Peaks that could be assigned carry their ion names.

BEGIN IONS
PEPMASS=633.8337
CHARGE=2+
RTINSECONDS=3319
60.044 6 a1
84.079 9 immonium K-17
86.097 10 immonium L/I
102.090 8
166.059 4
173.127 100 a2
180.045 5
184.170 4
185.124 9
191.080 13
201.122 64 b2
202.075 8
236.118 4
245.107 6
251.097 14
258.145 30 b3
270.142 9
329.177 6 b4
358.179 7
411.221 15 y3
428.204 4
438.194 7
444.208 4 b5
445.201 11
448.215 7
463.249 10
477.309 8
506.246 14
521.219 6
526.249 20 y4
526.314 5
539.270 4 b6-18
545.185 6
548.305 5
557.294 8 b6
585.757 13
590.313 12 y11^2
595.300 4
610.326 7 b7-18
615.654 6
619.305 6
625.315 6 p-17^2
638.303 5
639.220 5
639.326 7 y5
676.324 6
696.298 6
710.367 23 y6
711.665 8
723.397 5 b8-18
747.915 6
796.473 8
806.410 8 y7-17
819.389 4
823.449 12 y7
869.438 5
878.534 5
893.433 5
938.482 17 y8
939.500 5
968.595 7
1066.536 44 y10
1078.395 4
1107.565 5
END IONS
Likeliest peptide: SLGADLAIDYTK
Reliability: 0.99
PTMs: none | Formula: C56H91N13O20 | Monoisotopic mass: 1265.6503 Da | Mass error: +2.0 ppm | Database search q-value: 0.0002 | Residues the ladder does not order: Y10-K12

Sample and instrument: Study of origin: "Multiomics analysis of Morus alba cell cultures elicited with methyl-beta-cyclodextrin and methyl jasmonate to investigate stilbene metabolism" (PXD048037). The sample material stems from Morus alba. The sample: material: suspension culture cells; extract: total protein, phenol extraction, tryptic digest; treatment: control (unelicited); time: 24 h. The digest was prepared with trypsin. Which instrument and fragmentation? 6550 iFunnel Q-TOF LC/MS and CID.